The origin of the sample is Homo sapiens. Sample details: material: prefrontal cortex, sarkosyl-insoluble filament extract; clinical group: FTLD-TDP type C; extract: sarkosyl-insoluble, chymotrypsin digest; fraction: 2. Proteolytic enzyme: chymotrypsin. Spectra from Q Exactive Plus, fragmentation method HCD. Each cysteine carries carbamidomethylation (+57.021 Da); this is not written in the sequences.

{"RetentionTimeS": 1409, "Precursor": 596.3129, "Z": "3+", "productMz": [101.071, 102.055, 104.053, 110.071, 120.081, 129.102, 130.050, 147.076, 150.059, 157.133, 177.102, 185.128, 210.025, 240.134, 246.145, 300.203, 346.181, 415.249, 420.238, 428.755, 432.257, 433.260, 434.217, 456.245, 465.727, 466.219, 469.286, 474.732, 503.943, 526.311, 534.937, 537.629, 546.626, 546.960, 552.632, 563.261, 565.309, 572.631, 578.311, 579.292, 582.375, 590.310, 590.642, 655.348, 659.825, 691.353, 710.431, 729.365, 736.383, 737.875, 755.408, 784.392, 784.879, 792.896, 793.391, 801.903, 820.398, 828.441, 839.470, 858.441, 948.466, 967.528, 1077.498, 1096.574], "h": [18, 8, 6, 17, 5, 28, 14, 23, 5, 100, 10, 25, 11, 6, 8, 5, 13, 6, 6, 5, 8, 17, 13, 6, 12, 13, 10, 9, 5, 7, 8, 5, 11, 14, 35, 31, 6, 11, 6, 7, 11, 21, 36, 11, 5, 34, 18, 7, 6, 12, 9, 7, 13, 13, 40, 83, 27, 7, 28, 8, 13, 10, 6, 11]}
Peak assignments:
150.059  y1 +M
434.217  y3 +RQ
563.261  y4 +E
691.353  y5 +K
346.181  y5++
820.398  y6 +E
948.466  y7 +Q
474.732  y7++
1077.498  y8 +E
659.825  y10++ +LQ
737.875  y11++ +R
801.903  y12++ +Q
534.937  y12+++
858.441  y13++ +I
572.631  y13+++
185.128  b2 +AI
469.286  b4 +QR
582.375  b5 +L
710.431  b6 +Q
839.470  b7 +E
420.238  b7++
967.528  b8 +Q
1096.574  b9 +E
755.408  b12++ +KER
465.727  y7-H2O++
466.219  y7-NH3++
729.365  y11-NH3++
792.896  y12-H2O++
793.391  y12-NH3++
157.133  a2
590.310  precursor-H2O+++
590.642  precursor-NH3+++
526.311  internal-QRLQ
101.071  imm Q
102.055  imm E
104.053  imm M
Leading candidate: AIQRLQEQEKERQM
P(correct): 99%
Formula: C73H127N25O25S; Mass error: +0.7 ppm; Matched intensity: 70%; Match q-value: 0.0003; From protein: Hepatocyte growth factor-regulated tyrosine kinase substrate (HGS, O14964); Taxon: Homo sapiens; Peptide ends: one end was not made by the enzyme; Residues the ladder does not order: none